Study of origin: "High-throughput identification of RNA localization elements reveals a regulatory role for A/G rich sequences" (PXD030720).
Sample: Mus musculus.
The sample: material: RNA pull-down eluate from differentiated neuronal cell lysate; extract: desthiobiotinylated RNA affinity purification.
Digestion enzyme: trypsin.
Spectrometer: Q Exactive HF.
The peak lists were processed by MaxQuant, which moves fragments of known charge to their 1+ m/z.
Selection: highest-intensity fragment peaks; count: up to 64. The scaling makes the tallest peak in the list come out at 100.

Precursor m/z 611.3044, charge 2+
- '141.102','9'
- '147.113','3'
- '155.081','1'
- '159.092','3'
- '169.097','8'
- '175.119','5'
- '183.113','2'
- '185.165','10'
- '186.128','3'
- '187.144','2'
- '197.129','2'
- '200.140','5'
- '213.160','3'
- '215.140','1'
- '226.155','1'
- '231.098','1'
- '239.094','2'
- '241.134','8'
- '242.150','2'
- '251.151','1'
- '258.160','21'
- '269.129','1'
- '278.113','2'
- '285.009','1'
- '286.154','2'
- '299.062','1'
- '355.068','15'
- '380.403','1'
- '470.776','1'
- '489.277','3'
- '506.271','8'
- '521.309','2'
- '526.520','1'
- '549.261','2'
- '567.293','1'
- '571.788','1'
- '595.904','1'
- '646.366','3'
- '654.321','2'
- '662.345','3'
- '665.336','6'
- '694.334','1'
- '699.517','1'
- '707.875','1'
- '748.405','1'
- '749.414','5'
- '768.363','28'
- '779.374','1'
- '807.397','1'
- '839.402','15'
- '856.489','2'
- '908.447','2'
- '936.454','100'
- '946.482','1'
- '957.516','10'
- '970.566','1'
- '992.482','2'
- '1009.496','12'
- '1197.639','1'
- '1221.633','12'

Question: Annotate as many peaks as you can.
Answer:
175.119	y1 +R
567.293	y5
654.321	y6 +S
768.363	y8 +GG
839.402	y9 +A
936.454	y10 +P
286.154	b2 +WV
258.160	a2
141.102	internal PA-CO
169.097	internal PA
197.129	internal VP
159.092	immonium W

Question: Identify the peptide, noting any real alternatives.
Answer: WVPAGGSTGFSR
Confidence: very high, 99%